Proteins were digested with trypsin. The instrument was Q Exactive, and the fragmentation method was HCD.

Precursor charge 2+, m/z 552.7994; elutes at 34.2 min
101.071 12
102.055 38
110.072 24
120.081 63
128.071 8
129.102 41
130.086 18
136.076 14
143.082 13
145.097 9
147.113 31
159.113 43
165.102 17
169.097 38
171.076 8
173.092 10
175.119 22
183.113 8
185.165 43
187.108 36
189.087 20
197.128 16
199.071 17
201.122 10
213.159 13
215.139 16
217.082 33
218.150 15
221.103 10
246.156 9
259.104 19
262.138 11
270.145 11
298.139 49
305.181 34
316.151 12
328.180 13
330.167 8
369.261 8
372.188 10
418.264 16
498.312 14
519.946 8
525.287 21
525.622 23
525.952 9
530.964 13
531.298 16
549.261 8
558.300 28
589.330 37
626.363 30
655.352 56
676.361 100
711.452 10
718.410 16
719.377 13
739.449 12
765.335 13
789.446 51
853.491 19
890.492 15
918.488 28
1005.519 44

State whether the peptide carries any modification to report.
No modification to report.

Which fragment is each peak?
y1 +K: 147.113
y2 +A: 218.150
y3 +S: 305.181
y4 +L: 418.264
y6 +GN: 589.330
y7 +S: 676.361
y8 +L: 789.446
y9 +E: 918.488
y10 +S: 1005.519
b2 +VS: 187.108
b3 +E: 316.151
y1-H2O: 129.102
y1-NH3: 130.086
y2-NH3: 201.122
y7-NH3 2+: 330.167
b2-H2O: 169.097
b3-H2O: 298.139
a2: 159.113
internal-SGN: 259.104
internal-LSGN: 372.188
imm E: 102.055

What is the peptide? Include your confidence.
1. VSELSGNLSAK, probability 99%

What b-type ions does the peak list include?
b2 and b3.

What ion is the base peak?
m/z 676.361: y7, the last 7 residues (SGNLSAK), charge 1+.

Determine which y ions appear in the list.
y1, y2, y3, y4, y6, y7, y8, y9 and y10.

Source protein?
Probable ATP-dependent RNA helicase Dbp73D (Dbp73D, P26802), residues 475 to 485.